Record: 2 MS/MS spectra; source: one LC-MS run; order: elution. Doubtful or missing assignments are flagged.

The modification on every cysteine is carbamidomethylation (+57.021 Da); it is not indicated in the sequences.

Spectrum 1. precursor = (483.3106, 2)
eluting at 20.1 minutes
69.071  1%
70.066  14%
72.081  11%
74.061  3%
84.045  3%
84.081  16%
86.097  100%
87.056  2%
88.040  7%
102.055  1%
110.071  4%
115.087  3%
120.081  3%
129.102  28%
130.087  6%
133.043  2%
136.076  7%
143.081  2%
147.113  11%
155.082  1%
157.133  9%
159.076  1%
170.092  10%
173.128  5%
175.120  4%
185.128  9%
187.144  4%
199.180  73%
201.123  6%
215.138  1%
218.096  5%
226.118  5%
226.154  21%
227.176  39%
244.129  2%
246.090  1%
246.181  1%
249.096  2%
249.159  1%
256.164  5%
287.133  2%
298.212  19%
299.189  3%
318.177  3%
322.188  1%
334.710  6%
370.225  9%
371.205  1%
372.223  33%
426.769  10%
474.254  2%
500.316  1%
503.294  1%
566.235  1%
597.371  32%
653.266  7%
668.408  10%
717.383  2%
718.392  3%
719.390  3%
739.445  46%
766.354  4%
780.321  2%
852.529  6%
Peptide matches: {"ILAAPKPQK": "95%"}
Chemical formula: C45H80N12O11 | Calculated mass: 964.6070 Da | Precursor mass error: -0.3 ppm
Assignments:
mz,ion
147.113,y1
372.223,y3
500.316,y4
597.371,y5
299.189,y5 2+
668.408,y6
334.710,y6 2+
739.445,y7
370.225,y7 2+
852.529,y8
426.769,y8 2+
227.176,b2
298.212,b3
129.102,y1-H2O
130.087,y1-NH3
199.180,a2
115.087,int(AA-CO)
143.081,int(AA)
157.133,int(LA-CO)
185.128,int(LA)
226.118,int(PQ)
226.154,int(PK)
256.164,int(LAA)
70.066,Imm-P
84.045,Imm-Q-NH3
84.081,Imm-K-NH3
86.097,Imm-L/I

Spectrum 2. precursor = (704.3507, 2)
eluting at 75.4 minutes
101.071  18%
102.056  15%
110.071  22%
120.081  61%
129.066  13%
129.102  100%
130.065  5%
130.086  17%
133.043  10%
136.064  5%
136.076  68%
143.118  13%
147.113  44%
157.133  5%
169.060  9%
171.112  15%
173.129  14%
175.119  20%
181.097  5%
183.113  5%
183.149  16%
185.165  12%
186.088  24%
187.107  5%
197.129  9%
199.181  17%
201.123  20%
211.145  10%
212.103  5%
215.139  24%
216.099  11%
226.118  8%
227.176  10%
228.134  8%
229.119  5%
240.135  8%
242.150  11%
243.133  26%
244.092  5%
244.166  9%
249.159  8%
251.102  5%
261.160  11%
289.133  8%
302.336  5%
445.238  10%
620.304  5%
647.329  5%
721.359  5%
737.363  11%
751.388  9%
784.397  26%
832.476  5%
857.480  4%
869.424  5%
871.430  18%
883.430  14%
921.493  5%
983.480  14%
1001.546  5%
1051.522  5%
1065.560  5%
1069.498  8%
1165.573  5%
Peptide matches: {"LEFFSPGANPSNK": "80%"}
Assignments:
mz,ion
147.113,y1
261.160,y2
445.238,y4
784.397,y8
871.430,y9
1165.573,y11
243.133,b2
721.359,b6
129.102,y1-H2O
130.086,y1-NH3
215.139,a2
226.118,int(PGA)
102.056,Imm-E
120.081,Imm-F

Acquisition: Digestion enzyme: trypsin.